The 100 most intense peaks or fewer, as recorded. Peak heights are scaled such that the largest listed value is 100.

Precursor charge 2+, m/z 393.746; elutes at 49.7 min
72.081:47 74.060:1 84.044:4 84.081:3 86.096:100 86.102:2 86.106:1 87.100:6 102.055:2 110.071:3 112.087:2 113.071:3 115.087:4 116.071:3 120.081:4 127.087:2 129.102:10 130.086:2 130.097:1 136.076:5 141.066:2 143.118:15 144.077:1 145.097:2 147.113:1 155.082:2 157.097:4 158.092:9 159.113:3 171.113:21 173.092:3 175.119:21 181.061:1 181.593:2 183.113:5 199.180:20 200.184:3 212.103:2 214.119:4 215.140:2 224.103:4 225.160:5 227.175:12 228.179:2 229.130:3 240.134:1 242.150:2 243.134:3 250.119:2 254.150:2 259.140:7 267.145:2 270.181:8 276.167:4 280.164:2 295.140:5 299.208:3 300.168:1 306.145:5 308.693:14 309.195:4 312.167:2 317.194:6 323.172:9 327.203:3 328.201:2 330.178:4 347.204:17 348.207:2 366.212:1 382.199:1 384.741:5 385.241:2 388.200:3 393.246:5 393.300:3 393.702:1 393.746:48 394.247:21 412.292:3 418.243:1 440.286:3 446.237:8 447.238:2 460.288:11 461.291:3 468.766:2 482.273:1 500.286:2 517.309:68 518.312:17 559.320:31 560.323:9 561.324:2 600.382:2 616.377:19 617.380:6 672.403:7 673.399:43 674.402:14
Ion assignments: {"86.096": "Imm-L/I", "517.309": "y5", "393.746": "prec^2", "72.081": "Imm-V", "673.399": "y7", "175.119": "y1", "394.247": "prec^2 M+1", "171.113": "b2", "616.377": "y6", "518.312": "y5 M+1", "347.204": "y3", "143.118": "a2", "674.402": "y7 M+1", "308.693": "y6^2", "460.288": "y4", "129.102": "int(GV-CO)", "158.092": "y1-NH3", "270.181": "b3", "259.140": "y2-NH3", "617.380": "y6 M+1", "87.100": "Imm-L/I M+1", "384.741": "prec-H2O^2", "276.167": "y2", "214.119": "int(GVG)", "309.195": "y6^2 M+1", "330.178": "y3-NH3", "157.097": "int(GV)", "327.203": "b4", "173.092": "int(AT)", "299.208": "a4", "412.292": "a5", "440.286": "b5", "461.291": "y4 M+1", "385.241": "prec-H2O^2 M+1", "348.207": "y3 M+1", "155.082": "int(AT-H2O)", "242.150": "int(GLA)", "112.087": "Imm-R-NH3", "500.286": "y5-NH3", "145.097": "int(AT-CO)", "328.201": "y7-H2O^2", "74.060": "Imm-T"}
Putative IDs:
1. LGVGLATR (prob. 0.99)
Modified residues: none
Formula: C34H63N11O10
Bond coverage: 7 of 7
From protein: Myelin P2 protein (PMP2, P02689)
Neutral mass: 785.477 Da
Termini: one end was not made by the enzyme
Stretches of unproven order: none

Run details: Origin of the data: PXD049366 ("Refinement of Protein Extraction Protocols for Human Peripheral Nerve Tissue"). Sample from Homo sapiens. Conditions of this sample: material: sural nerve tissue, fresh frozen; extract: RIPA buffer then 8 M urea, Bullet Blender; dose: 10000 µg tissue. Proteolysis: trypsin. Recorded with HCD fragmentation (instrument: Orbitrap Eclipse).